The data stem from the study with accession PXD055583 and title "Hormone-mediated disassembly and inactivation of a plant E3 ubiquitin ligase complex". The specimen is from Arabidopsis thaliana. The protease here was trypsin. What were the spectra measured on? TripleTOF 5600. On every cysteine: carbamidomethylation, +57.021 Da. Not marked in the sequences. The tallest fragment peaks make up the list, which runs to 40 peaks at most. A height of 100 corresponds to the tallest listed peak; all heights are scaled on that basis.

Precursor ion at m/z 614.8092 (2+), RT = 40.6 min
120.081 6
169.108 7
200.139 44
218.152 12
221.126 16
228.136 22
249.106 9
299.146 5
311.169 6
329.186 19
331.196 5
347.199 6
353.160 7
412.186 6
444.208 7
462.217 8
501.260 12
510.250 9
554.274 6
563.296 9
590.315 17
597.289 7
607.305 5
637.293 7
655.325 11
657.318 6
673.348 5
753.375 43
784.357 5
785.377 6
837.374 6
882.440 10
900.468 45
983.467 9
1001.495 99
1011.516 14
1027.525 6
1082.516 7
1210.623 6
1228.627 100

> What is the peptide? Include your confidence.
NLTFYKDEAK
Confidence: highly likely, 90%

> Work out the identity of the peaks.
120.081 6 imm(F)
169.108 7 unknown
200.139 44 a2
218.152 12 y2
221.126 16 unknown
228.136 22 b2
249.106 9 unknown
299.146 5 unknown
311.169 6 b3-H2O
329.186 19 b3
331.196 5 unknown
347.199 6 y3
353.160 7 unknown
412.186 6 TFY internal
444.208 7 y4-H2O
462.217 8 y4
501.260 12 y8(2+)
510.250 9 unknown
554.274 6 unknown
563.296 9 unknown
590.315 17 y5
597.289 7 unknown
607.305 5 unknown
637.293 7 unknown
655.325 11 unknown
657.318 6 unknown
673.348 5 unknown
753.375 43 y6
784.357 5 unknown
785.377 6 unknown
837.374 6 unknown
882.440 10 b7
900.468 45 y7
983.467 9 y8-H2O
1001.495 99 y8
1011.516 14 unknown
1027.525 6 unknown
1082.516 7 b9
1210.623 6 unknown
1228.627 100 p

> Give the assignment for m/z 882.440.
The ion b7 accounts for m/z 882.440: the first 7 residues (NLTFYKD), charge 1+.